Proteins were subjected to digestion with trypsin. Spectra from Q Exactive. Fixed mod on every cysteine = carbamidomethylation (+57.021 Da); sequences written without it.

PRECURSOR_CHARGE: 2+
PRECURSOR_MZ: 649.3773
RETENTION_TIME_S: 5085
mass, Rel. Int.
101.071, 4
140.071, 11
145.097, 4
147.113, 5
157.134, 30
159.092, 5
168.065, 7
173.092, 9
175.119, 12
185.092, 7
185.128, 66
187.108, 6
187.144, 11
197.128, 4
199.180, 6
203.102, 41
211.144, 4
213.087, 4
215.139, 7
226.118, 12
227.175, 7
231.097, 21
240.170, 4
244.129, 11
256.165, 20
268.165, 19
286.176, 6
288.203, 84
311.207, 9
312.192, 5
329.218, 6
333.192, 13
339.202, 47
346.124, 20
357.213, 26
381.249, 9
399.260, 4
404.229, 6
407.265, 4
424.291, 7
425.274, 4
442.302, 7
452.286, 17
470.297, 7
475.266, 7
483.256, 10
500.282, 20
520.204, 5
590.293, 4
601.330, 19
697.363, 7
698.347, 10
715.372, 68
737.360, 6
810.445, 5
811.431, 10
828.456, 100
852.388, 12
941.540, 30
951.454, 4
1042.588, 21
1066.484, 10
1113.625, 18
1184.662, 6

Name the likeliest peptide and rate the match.
IAATILNTPDLR, probability 99%

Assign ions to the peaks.
internal AT-CO (145.097), a2 (157.134), internal AT (173.092), y1 (175.119), internal PD-CO (185.092), b2 (185.128), internal TI-CO (187.144), internal TI-H2O (197.128), internal IL-CO (199.180), internal PD (213.087), internal TI (215.139), internal AAT-H2O (226.118), internal IL (227.175), internal AAT (244.129), b3 (256.165), internal ATI-H2O (268.165), internal ATI (286.176), y2 (288.203), a4 (329.218), b4-H2O (339.202), b4 (357.213), internal ATIL (399.260), a5 (442.302), b5-H2O (452.286), b5 (470.297), y4-NH3 (483.256), y4 (500.282), y5 (601.330), y6-H2O (697.363), y6-NH3 (698.347), y6 (715.372), y7-H2O (810.445), y7-NH3 (811.431), y7 (828.456), y8 (941.540), y9 (1042.588), y10 (1113.625), y11 (1184.662)

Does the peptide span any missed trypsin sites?
Missed cleavages: none.

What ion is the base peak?
The ion y7 accounts for m/z 828.456: the last 7 residues (LNTPDLR), charge 1+.